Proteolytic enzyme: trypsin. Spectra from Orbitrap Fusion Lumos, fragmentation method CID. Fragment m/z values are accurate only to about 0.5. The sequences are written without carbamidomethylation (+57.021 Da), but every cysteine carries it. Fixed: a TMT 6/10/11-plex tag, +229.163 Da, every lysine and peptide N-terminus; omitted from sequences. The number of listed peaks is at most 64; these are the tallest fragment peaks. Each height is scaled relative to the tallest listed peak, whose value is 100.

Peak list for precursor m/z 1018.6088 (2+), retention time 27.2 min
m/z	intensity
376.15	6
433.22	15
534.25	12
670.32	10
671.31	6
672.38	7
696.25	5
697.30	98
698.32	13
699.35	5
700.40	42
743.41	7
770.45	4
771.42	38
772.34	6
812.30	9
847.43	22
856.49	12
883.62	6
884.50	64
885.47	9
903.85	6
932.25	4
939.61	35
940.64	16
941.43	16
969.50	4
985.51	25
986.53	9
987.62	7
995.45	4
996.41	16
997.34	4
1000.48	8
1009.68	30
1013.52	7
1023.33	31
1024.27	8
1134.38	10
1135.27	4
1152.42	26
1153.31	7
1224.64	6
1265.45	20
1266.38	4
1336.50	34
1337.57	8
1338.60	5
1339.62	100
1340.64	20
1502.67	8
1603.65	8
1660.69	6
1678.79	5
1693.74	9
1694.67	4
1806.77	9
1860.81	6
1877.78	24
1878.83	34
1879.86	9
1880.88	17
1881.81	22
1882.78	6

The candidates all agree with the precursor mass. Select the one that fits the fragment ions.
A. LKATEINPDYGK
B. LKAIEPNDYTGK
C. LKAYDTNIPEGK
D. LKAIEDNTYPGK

Selected: B, LKAIEPNDYTGK.

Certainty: confident
Matched peaks:
y1 +K: 376.15
y2 +G: 433.22
y3 +T: 534.25
y4 +Y: 697.30
y5 +D: 812.30
y7 +PN: 1023.33
y8 +E: 1152.42
y9 +I: 1265.45
y10 +A: 1336.50
y11 +K: 1693.74
y11(2+): 847.43
b2 +LK: 700.40
b3 +A: 771.42
b4 +I: 884.50
b5 +E: 1013.52
b7 +PN: 1224.64
b8 +D: 1339.62
b8(2+): 670.32
b9 +Y: 1502.67
b10 +T: 1603.65
b11 +G: 1660.69
y8-H2O: 1134.38
b5-H2O: 995.45
b5-NH3: 996.41
a2: 672.38
a3: 743.41
a4: 856.49
a5: 985.51
prec-H2O(2+): 1009.68
y4 isotope: 698.32
b3 isotope: 772.34
b4 isotope: 885.47
b5-NH3 isotope: 997.34
y7 isotope: 1024.27
y8-H2O isotope: 1135.27
y8 isotope: 1153.31
y9 isotope: 1266.38
y10 isotope: 1337.57
b8 isotope: 1340.64
y11 isotope: 1694.67